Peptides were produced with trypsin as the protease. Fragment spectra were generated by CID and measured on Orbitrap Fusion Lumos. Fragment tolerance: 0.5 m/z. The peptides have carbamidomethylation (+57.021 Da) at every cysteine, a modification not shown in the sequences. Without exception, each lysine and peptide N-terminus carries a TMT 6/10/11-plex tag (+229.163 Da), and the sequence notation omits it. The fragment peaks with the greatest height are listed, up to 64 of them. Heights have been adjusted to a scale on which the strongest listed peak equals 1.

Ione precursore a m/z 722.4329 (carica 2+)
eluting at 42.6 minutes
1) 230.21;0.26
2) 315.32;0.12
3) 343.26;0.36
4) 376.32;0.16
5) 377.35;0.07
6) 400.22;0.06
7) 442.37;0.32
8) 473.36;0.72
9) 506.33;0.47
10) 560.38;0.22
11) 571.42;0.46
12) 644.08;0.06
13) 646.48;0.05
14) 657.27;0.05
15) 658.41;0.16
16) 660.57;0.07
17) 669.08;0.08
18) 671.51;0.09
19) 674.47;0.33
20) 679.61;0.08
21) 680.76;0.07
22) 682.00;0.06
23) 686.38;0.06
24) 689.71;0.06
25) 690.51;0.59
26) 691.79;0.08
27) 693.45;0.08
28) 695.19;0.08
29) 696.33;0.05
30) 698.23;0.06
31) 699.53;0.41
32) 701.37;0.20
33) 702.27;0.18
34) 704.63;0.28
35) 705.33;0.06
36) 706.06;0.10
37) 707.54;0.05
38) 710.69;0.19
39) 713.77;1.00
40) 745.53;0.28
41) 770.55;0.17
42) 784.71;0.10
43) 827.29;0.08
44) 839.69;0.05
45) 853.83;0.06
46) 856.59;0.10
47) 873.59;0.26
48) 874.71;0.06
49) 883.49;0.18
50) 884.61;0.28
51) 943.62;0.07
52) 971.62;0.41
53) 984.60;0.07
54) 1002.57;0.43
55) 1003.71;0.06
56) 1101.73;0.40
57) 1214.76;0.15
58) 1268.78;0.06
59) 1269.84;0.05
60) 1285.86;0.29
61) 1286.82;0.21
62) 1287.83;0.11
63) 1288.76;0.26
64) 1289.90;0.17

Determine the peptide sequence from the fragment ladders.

Neutral mass 1442.851 Da (precursor m/z 722.4329, 2+).

From a start of water plus a proton (19.018), the y ions read from the C-terminal end:
y1 376.32: +357.30 = K(+229.16)
y2 473.36: +97.04 = P
y3 560.38: +87.02 = S
y4 674.47: +114.09 = N
y5 745.53: +71.06 = A
y6 873.59: +128.06 = Q
y7 1002.57: +128.98 = E
y8 1101.73: +99.16 = V
Going from the last y ion to the whole peptide (MH+): 342.13 = L/I with the terminal +229.16

From a start of one proton (1.007), the b ions read from the N-terminal end:
b1 343.26: +342.25 = L/I with the terminal +229.16
b2 442.37: +99.11 = V
b3 571.42: +129.05 = E
b4 699.53: +128.11 = Q
b5 770.55: +71.02 = A
b6 884.61: +114.06 = N
b7 971.62: +87.01 = S
Taking water and the last b ion from MH+ leaves 454.23 = a gap (could be K(+229.16) + P, in either order)

The spectrum matches LVEQANSPK, whose calculated mass is 1442.850 Da. These steps cannot tell L from I.

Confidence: firm, 99%
Identified fragments:
| m/z | ion |
|---|---|
| 315.32 | a1 |
| 343.26 | b1 |
| 376.32 | y1 |
| 442.37 | b2 |
| 473.36 | y2 |
| 560.38 | y3 |
| 571.42 | b3 |
| 671.51 | a4 |
| 674.47 | y4 |
| 699.53 | b4 |
| 713.77 | precursor-H2O++ |
| 745.53 | y5 |
| 770.55 | b5 |
| 856.59 | a6 or y6-NH3 |
| 873.59 | y6 |
| 874.71 | y6 iso1 |
| 884.61 | b6 |
| 943.62 | a7 |
| 971.62 | b7 |
| 984.60 | y7-H2O |
| 1002.57 | y7 |
| 1003.71 | y7 iso1 |
| 1101.73 | y8 |